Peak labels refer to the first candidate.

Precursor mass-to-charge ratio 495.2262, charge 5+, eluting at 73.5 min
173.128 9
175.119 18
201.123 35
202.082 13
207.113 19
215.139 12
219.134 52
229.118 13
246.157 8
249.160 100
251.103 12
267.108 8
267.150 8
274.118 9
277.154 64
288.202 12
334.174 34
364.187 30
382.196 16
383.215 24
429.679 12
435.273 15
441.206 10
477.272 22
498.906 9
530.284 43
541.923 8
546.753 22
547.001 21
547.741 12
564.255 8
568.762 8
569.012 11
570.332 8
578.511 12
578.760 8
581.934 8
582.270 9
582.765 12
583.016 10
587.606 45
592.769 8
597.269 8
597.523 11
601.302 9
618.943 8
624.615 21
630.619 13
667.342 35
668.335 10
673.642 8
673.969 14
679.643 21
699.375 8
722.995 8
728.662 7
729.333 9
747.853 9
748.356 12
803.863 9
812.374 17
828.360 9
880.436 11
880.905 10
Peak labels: 175.119 -> y1 +R, 246.157 -> y2 +A, 383.215 -> y3 +H, 530.284 -> y4 +F, 667.342 -> y5 +H, 334.174 -> y5^2+, 592.769 -> y9^2+, 747.853 -> y12^2+ +GRP, 498.906 -> y12^3+, 812.374 -> y13^2+ +E, 541.923 -> y13^3+, 880.905 -> y14^2+ +H, 587.606 -> y14^3+, 630.619 -> y15^3+ +E, 679.643 -> y16^3+ +F, 728.662 -> y17^3+ +F, 202.082 -> b3 +SGG, 564.255 -> b15^3+, 803.863 -> y13-NH3^2+, 748.356 -> y12^2+ M+1
Best hit: SGGSFFEHEGRPLC[Carbamidomethyl]EN[Deamidated]HFHAR (confidence 99%)
Calculated mass: 2471.0825 Da
Precursor mass error: +4.9 ppm
Explained intensity: 32%
Backbone bonds with an ion: 14 of 20

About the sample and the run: Organism of origin: Homo sapiens. The data were collected using HCD fragmentation.